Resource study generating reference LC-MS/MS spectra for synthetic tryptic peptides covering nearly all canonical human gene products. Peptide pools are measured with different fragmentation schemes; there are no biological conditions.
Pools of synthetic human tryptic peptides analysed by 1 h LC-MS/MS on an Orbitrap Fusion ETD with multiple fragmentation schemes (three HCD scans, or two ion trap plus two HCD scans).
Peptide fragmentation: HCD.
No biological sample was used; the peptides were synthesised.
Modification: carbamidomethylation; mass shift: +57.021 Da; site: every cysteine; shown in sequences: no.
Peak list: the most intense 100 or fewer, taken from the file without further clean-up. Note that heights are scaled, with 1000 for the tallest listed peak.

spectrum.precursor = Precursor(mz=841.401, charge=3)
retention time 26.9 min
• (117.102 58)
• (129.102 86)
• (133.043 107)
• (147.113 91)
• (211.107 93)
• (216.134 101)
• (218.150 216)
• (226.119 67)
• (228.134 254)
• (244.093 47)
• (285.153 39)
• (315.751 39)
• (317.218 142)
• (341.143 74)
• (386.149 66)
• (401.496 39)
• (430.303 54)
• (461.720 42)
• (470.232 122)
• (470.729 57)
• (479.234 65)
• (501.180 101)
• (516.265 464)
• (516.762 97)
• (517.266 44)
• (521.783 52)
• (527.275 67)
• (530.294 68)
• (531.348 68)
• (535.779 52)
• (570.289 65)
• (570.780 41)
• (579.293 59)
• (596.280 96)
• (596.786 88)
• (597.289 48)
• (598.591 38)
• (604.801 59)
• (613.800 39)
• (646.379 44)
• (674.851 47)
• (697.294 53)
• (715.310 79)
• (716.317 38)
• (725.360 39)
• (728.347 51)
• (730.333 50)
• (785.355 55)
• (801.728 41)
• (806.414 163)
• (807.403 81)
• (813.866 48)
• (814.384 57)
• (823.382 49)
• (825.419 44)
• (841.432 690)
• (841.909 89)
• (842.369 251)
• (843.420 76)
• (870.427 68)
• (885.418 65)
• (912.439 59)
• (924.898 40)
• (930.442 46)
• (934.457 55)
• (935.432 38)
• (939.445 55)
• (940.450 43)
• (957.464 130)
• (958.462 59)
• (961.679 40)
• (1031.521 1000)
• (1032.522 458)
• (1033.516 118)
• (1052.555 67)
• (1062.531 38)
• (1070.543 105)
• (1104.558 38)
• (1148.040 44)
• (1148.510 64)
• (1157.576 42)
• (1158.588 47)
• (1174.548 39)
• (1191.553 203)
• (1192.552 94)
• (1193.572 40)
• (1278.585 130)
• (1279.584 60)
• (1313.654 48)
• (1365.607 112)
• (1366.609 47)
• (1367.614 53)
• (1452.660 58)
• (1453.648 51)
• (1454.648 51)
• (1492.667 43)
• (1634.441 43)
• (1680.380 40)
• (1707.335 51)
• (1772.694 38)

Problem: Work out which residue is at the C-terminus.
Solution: Lysine [K].

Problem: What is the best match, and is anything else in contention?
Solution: VQSKSPQDSLSSSCPQCDTIVAK [confident]

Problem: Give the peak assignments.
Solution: 129.102: y1-H2O, 133.043: Imm-C(cam), 147.113: y1, 211.107: b2-NH3, 216.134: int SK, 218.150: y2, 226.119: int PQ, 228.134: b2, 244.093: int QD, 317.218: y3, 341.143: int PQD, 386.149: int CPQ, 430.303: y4, 470.232: b9-H2O++, 479.234: b9++, 501.180: int PQCD, 516.265: y9++, 516.762: y9++ iso1, 517.266: y9++ iso2, 530.294: b5, 531.348: y5, 535.779: b10++, 570.289: b11-H2O++, 570.780: b11-NH3++, 579.293: b11++, 596.280: y10++, 596.786: y10++ iso1, 597.289: y10++ iso2, 613.800: b12-H2O++, 646.379: y6, 715.310: int PQCDTI, 716.317: int PQCDTI iso1, 806.414: y7, 870.427: b8, 934.457: y8, 939.445: b9-H2O, 940.450: b9-H2O iso1, 957.464: b9, 958.462: b9 iso1, 1031.521: y9, 1032.522: y9 iso1, 1070.543: b10, 1148.040: y21++, 1157.576: b11, 1158.588: b11 iso1, 1191.553: y10, 1192.552: y10 iso1, 1278.585: y11, 1279.584: y11 iso1, 1365.607: y12, 1366.609: y12 iso1, 1367.614: y12 iso2, 1452.660: y13

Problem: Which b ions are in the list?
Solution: b2, b5, b8, b9, b10 and b11.

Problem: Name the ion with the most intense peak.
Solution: m/z 1031.521 is labelled y9, which refers to the last 9 residues (PQCDTIVAK), charge 1+.

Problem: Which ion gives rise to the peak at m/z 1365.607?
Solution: m/z 1365.607 = y12; the last 12 residues (SSCPQCDTIVAK), charge 1+.